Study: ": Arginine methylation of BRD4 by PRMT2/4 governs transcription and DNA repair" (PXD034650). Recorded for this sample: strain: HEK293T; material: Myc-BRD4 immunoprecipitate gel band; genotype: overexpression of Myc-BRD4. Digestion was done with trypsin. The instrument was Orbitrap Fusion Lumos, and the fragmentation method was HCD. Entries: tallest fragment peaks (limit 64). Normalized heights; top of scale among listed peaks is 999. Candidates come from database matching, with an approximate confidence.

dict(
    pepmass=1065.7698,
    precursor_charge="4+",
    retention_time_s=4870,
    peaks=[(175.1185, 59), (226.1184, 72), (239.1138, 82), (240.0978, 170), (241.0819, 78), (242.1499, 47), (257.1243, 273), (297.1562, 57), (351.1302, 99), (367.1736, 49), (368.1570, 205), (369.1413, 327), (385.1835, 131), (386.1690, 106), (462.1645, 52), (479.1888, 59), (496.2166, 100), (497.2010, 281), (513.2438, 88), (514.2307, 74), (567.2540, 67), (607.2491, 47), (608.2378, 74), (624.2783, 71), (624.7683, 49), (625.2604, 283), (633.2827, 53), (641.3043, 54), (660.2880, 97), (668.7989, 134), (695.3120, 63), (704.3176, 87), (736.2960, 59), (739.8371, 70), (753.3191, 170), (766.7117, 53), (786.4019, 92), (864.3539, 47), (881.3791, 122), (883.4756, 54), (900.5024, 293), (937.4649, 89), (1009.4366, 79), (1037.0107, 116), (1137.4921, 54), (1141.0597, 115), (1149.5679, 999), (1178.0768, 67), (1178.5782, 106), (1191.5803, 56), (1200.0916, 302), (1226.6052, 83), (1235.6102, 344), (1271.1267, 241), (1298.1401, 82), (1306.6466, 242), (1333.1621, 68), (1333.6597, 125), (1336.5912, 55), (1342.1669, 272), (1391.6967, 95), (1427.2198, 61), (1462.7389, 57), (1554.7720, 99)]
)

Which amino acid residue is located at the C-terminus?
Arginine [R].

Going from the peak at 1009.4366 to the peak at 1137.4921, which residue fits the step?
The separation is 128.0555, consistent with glutamine (Q) at residue mass 128.0586.

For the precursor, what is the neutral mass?
Using (m/z − 1.00728) × 4, the mass is 4259.050 Da.

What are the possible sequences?
[Gln->pyro-Glu]-QEQQQQQQQQAAAVAAAATPQAQSSQPQSMLDQQRELAR
Match probability: 99%
Runners-up: -

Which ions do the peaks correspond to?
175.1185: y1 | 900.5024: y7 | 786.4019: y13++ | 937.4649: y16++ | 1037.0107: y18++ | 1149.5679: y20++ | 766.7117: y20+++ | 1200.0916: y21++ | 1235.6102: y22++ | 1271.1267: y23++ | 1306.6466: y24++ | 1342.1669: y25++ | 1391.6967: y26++ | 1427.2198: y27++ | 1462.7389: y28++ | 241.0819: b2 | 369.1413: b3 | 497.2010: b4 | 625.2604: b5 | 753.3191: b6 | 881.3791: b7 | 1009.4366: b8 | 1137.4921: b9 | 1336.5912: b11 | 883.4756: y7-NH3 | 1554.7720: y13-NH3 | 1141.0597: y20-NH3++ | 1191.5803: y21-NH3++ | 1226.6052: y22-H2O++ | 1298.1401: y24-NH3++ | 1333.1621: y25-H2O++ | 1333.6597: y25-NH3++ | 351.1302: b3-H2O | 479.1888: b4-H2O | 607.2491: b5-H2O | 608.2378: b5-NH3 | 736.2960: b6-NH3 | 864.3539: b7-NH3 | 226.1184: int. PQ | 242.1499: int. AAV | 257.1243: int. QQ | 297.1562: int. PQA | 368.1570: int. EQQ-H2O | 385.1835: int. QQQ | 386.1690: int. EQQ | 513.2438: int. QQQQ